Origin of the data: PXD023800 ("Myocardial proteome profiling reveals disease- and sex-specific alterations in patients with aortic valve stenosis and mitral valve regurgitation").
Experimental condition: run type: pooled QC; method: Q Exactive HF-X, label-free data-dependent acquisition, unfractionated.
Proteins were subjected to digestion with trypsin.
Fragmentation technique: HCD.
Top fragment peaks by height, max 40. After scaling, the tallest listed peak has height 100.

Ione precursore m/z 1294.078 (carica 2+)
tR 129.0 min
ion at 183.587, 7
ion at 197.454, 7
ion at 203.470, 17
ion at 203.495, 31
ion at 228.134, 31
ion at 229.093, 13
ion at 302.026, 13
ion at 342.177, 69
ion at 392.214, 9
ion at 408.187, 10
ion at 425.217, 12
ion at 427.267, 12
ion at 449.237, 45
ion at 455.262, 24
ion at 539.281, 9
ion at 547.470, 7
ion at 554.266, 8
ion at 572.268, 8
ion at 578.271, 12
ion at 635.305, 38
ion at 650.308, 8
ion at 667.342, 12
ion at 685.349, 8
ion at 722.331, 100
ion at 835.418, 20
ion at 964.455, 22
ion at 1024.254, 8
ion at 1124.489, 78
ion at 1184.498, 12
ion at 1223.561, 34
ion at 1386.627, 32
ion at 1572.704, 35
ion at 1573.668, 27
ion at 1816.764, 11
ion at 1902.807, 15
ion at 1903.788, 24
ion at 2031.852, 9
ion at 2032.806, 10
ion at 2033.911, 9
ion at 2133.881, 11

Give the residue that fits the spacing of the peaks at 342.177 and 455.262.
The gap comes to 113.085. The residue that fits is leucine or isoleucine (L/I), residue mass 113.084.

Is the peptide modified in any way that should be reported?
Yes. To be listed: carbamidomethylation on C14.

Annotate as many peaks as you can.
228.134 = b2, 229.093 = int. NN, 342.177 = b3, 392.214 = y4, 427.267 = a4, 449.237 = y5, 455.262 = b4, 539.281 = b5-NH3, 578.271 = y6, 635.305 = y7, 667.342 = b6-H2O, 685.349 = b6, 722.331 = y8, 835.418 = y9, 964.455 = y10, 1124.489 = y11, 1184.498 = b11-NH3, 1223.561 = y12, 1386.627 = y13, 1572.704 = y15, 1902.807 = y18, 2031.852 = y19

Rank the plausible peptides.
#1 INNLTESDQGEYVC[+57.0215]EISGEGGTSK (prob. 99%)

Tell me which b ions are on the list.
b2, b3, b4 and b6.

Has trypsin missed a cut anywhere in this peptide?
No missed cleavages.

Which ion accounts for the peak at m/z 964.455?
It is y10 at m/z 964.455: the last 10 residues (EISGEGGTSK), charge 1+.